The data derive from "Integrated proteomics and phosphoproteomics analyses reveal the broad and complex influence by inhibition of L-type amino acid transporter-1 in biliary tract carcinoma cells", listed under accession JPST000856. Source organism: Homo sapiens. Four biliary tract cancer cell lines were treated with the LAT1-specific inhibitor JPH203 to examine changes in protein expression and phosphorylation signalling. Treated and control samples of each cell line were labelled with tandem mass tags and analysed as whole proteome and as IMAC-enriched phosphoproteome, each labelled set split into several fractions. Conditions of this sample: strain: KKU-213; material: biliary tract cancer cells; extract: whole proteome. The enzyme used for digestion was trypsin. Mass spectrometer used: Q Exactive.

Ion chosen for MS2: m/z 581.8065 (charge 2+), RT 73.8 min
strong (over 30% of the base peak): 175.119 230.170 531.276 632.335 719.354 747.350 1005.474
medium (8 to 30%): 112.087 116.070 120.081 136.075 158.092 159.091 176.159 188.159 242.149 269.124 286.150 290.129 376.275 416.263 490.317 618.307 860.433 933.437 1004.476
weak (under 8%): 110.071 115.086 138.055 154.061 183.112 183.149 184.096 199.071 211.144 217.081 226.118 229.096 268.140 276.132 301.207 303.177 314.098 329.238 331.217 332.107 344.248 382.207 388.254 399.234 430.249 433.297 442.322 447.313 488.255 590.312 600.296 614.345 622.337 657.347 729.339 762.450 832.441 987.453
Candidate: [TMT6plex]-WDSELQR - 95%
Error: +0.3 ppm | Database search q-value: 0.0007 | Protein match: GPI-anchor transamidase component PIGT (PIGT, Q969N2) | Protein's organism: Homo sapiens | Neutral mass: 1161.598 Da | Order taken from the database: W1-D2
What each peak is: 112.087 imm. R-NH3 | 158.092 y1-NH3 | 159.091 imm. W | 175.119 y1 | 199.071 internal SE-H2O | 217.081 internal SE | 230.170 whole tag | 242.149 internal LQ | 286.150 y2-NH3 | 303.177 y2 | 314.098 internal DSE-H2O | 332.107 internal DSE | 388.254 a1 | 399.234 y3-NH3 | 416.263 y3 | 531.276 b2 | 590.312 a3 | 600.296 b3-H2O | 618.307 b3 | 632.335 y5 | 719.354 a4 | 729.339 b4-H2O | 747.350 b4 | 832.441 a5 | 860.433 b5